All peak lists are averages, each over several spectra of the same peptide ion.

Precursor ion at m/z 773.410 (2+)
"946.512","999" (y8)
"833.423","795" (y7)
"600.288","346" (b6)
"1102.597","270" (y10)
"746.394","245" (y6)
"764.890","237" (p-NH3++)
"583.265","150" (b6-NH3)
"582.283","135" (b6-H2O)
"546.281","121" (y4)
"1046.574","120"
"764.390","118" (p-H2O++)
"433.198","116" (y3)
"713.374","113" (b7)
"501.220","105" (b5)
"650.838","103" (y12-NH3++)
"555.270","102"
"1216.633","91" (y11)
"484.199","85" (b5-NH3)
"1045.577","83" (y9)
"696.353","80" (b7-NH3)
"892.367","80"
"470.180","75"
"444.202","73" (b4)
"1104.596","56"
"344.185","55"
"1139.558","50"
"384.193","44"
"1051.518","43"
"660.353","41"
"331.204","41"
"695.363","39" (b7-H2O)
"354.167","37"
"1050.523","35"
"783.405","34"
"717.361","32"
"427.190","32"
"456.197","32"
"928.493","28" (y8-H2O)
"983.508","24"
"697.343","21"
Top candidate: LDTNGVISSLLEER
Estimated confidence: high
Formula: C65H112N18O25 | Theoretical neutral mass: 1544.8046 Da | Share of listed intensity explained: 82% | Cleavages seen: 8 of 13 | Order not fixed by the main ion series: L1-T3, S9-L10, E12-R14

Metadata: Organism(s): Zea mays. Note that fragmentation was by CID.